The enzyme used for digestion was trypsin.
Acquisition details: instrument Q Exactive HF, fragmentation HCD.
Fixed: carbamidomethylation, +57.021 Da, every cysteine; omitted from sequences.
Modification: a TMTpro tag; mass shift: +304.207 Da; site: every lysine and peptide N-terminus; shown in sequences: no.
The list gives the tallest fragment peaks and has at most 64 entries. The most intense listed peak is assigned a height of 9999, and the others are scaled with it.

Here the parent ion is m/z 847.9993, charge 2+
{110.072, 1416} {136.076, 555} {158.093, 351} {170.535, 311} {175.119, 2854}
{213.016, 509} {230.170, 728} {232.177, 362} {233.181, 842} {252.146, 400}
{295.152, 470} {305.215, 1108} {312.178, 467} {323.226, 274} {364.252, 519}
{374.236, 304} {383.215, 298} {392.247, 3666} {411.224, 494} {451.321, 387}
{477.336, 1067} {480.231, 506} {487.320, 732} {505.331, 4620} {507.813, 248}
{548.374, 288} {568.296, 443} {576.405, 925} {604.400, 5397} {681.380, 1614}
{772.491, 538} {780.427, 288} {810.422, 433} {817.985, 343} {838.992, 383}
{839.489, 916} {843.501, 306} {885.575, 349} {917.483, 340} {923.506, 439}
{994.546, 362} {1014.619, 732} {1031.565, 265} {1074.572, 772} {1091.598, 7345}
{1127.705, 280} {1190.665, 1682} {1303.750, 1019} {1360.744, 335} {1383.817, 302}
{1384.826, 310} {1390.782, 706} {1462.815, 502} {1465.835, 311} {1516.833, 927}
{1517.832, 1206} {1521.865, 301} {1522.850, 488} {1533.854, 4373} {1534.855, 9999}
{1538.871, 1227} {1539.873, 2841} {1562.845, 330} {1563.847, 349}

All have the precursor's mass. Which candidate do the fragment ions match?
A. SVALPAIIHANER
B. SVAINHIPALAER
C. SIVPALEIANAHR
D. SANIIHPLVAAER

Select C (SIVPALEIANAHR).

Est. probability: 0.99
Fragment assignments: y1 = 175.119; y2 = 312.178; y3 = 383.215; y5 = 568.296; y6 = 681.380; y7 = 810.422; y8 = 923.506; y9 = 994.546; y10 = 1091.598; y11 = 1190.665; y12 = 1303.750; b1 = 392.247; b2 = 505.331; b3 = 604.400; b5 = 772.491; b6 = 885.575; b7 = 1014.619; b8 = 1127.705; b11 = 1383.817; y1-NH3 = 158.093; y2-NH3 = 295.152; y4-NH3 = 480.231; y10-NH3 = 1074.572; b2-H2O = 487.320; a1 = 364.252; a2 = 477.336; a3 = 576.405; precursor-H2O²⁺ = 838.992; precursor-NH3²⁺ = 839.489; internal-PALE = 411.224; immonium H = 110.072; intact tag = 305.215; b11 M+1 = 1384.826